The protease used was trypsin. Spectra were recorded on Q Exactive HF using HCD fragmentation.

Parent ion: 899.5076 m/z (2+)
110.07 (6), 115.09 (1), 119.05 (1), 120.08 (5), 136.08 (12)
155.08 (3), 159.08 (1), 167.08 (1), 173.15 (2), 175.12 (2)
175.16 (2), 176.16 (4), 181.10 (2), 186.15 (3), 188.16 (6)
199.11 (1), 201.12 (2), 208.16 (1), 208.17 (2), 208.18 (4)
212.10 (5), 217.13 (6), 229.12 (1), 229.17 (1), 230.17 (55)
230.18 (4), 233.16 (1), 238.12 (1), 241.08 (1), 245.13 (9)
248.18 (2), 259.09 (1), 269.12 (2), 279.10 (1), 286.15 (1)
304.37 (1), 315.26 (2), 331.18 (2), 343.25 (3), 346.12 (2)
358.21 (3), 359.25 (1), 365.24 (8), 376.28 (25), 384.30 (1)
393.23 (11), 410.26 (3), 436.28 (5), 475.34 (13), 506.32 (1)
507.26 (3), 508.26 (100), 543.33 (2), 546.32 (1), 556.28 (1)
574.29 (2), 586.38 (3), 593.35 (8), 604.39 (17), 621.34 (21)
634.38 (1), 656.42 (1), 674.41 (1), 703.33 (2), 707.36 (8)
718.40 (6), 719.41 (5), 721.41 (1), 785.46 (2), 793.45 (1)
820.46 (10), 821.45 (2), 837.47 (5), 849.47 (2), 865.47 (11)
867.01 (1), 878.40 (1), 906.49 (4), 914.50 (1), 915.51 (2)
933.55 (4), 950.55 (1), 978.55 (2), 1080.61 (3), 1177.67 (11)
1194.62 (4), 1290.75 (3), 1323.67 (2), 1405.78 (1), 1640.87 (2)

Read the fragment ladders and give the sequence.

The neutral mass is 1797.001 Da for the 2+ precursor at m/z 899.5076.

The y series is read from the C-terminus and starts from water plus a proton (19.018):
y1 376.28: +357.26 = K(+229.16)
y2 475.34: +99.06 = V
y3 604.39: +129.05 = E
y4 719.41: +115.02 = D
y5 820.46: +101.05 = T
y6 933.55: +113.09 = L/I
y7 1080.61: +147.06 = F
y8 1177.67: +97.06 = P
y9 1290.75: +113.08 = L/I
y10 1405.78: +115.03 = D
Gap from the last y ion to MH+: 392.23 = Y with the terminal +229.16

b ions: N-terminus first, starting mass one proton (1.007):
b1 393.23: +392.22 = Y with the terminal +229.16
b2 508.26: +115.03 = D
b3 621.34: +113.08 = L/I
b4 718.40: +97.06 = P
b5 865.47: +147.07 = F
b6 978.55: +113.08 = L/I
b8 1194.62: +216.07 = possibly D + T, or E + S
b9 1323.67: +129.05 = E
The last b ion falls 456.33 short of MH+ minus water, which corresponds to possibly K(+229.16) + V

The match is (tmt)-YDLPFITDEVK(tmt) (calculated mass 1796.997 Da). The ladders do not distinguish L from I.

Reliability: 99%
Marked peaks:
| m/z | ion |
|---|---|
| 508.26 | b2 |
| 230.17 | cleaved tag |
| 376.28 | y1 |
| 621.34 | b3 |
| 604.39 | y3 |
| 475.34 | y2 |
| 136.08 | Imm-Y |
| 393.23 | b1 |
| 865.47 | b5 |
| 1177.67 | y8 |
| 820.46 | y5 |
| 245.13 | internal PF |
| 365.24 | a1 |
| 593.35 | a3 |
| 217.13 | internal PF-CO |
| 718.40 | b4 |
| 837.47 | a5 |
| 120.08 | Imm-F |
| 719.41 | y4 |
| 933.55 | y6 |
| 1194.62 | b8 |
| 358.21 | internal LPF |
| 586.38 | y3-H2O |
| 1080.61 | y7 |
| 1290.75 | y9 |
| 1323.67 | b9 |
| 978.55 | b6 |
| 574.29 | internal PFITD |
| 346.12 | internal TDE |
| 201.12 | internal DL-CO |
| 703.33 | internal PFITDE |
| 229.12 | internal DL |
| 1405.78 | y10 |
| 950.55 | a6 |
| 359.25 | y1-NH3 |